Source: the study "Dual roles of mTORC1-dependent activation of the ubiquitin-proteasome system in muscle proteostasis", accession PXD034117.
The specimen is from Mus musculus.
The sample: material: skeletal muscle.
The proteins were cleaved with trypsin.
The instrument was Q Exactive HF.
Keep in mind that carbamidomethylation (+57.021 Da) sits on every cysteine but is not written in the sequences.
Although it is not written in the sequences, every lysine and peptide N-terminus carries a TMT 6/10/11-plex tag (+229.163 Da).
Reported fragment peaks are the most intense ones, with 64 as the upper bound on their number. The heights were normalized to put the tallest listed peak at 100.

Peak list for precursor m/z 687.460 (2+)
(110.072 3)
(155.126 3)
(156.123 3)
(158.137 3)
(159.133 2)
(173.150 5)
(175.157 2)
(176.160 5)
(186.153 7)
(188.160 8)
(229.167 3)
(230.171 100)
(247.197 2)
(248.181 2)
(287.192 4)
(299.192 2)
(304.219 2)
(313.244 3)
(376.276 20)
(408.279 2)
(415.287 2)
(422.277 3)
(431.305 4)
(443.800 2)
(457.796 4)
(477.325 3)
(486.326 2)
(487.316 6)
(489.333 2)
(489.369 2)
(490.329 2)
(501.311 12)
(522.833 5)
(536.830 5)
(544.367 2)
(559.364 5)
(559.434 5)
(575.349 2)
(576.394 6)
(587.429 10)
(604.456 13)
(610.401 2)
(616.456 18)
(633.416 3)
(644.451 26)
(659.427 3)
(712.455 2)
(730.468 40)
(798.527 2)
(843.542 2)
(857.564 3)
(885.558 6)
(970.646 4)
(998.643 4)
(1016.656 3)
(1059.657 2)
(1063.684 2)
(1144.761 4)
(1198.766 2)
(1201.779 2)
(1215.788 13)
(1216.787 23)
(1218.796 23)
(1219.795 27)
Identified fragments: y1 376.276 | y3 576.394 | y4 633.416 | y5 730.468 | y6^2 544.367 | b1 287.192 | b2 644.451 | b4 798.527 | b5 885.558 | b6 998.643 | y3-17 559.364 | y5-18 712.455 | a2 616.456 | a5 857.564 | a6 970.646 | tag ion 230.171
Candidates, best first:
* GKPGSIK 99%
Molecular formula: C54[13C]12H115N12[15N]3O15; Share of listed intensity explained: 50%; Bonds covered: 6 of 6; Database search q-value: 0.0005; Source protein: Purkinje cell protein 4-like protein 1 (Pcp4l1, Q6W8Q3); Location: 22-28; Organism: Mus musculus; Observed mass: 1372.905 Da; Residues whose order the peaks leave open: none